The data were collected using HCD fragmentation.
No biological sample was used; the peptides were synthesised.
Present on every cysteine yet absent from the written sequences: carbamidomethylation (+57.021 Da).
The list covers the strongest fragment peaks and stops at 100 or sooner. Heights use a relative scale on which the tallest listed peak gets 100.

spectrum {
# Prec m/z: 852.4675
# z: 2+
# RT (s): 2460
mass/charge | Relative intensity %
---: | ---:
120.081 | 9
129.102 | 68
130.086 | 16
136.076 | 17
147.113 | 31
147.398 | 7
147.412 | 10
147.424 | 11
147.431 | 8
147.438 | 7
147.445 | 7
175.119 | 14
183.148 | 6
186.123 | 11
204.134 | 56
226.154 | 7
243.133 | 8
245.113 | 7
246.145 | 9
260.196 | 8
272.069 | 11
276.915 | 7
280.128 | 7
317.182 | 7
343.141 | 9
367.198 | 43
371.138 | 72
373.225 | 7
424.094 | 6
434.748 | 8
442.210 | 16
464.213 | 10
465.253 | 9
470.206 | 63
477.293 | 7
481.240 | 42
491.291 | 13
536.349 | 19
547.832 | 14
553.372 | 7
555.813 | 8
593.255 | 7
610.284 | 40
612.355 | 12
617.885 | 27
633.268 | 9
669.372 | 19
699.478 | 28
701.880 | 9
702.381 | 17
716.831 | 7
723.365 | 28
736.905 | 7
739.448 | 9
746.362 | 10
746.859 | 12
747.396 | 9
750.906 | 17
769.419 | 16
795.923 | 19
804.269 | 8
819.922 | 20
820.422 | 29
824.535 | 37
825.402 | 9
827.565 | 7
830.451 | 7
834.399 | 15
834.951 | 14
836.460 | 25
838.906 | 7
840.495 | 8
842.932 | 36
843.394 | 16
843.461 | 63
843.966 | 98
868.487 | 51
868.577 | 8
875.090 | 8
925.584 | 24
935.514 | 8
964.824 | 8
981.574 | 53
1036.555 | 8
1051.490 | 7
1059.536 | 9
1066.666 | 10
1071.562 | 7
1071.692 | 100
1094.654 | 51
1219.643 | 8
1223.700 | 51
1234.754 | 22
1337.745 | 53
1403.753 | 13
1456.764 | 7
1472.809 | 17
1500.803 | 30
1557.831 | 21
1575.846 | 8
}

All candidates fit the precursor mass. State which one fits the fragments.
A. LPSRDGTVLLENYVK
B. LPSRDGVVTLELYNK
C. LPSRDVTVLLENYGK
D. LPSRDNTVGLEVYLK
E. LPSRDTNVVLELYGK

Option C. Ion matches (b and y): 4 for A, 4 for B, 25 for C, 5 for D and 10 for E.

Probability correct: 0.99
Explained peaks:
* 129.102 = y1-H2O
* 130.086 = y1-NH3
* 136.076 = immonium Y
* 147.113 = y1
* 183.148 = a2
* 186.123 = y2-H2O
* 204.134 = y2
* 243.133 = internal-LE
* 367.198 = y3
* 434.748 = b8++
* 464.213 = y4-NH3
* 481.240 = y4
* 491.291 = b9++
* 547.832 = b10++
* 593.255 = y5-NH3
* 610.284 = y5
* 612.355 = b11++
* 669.372 = b12++
* 723.365 = y6
* 747.396 = y13++
* 750.906 = b13++
* 769.419 = b7
* 795.923 = y14++
* 836.460 = y7
* 840.495 = a8
* 843.461 = precursor-H2O++
* 843.966 = precursor-NH3++
* 868.487 = b8
* 935.514 = y8
* 981.574 = b9
* 1036.555 = y9
* 1066.666 = a10
* 1094.654 = b10
* 1223.700 = b11
* 1337.745 = b12
* 1472.809 = a13
* 1500.803 = b13
* 1557.831 = b14